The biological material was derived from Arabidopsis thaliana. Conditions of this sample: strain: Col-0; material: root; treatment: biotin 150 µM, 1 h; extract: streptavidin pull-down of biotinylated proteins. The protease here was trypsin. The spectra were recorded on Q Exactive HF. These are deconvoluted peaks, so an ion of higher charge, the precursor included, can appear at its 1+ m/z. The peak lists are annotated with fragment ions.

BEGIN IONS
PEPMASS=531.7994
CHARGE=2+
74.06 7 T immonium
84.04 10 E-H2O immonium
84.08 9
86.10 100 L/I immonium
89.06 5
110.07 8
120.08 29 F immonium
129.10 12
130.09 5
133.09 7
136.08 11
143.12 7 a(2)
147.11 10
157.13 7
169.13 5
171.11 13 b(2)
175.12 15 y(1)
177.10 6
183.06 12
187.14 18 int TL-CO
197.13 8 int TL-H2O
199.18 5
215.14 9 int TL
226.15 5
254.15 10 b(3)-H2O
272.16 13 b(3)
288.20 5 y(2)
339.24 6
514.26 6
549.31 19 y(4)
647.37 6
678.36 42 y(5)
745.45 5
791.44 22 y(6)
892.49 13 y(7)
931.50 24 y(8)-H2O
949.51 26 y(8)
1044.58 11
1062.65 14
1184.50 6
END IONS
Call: LGTLENFLR
Confidence in the match: confident, 99%
Monoisotopic mass: 1061.5869 Da
Precursor error: -2.5 ppm
Explained intensity: 71%
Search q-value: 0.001
Order not fixed by the main ion series: N6-F7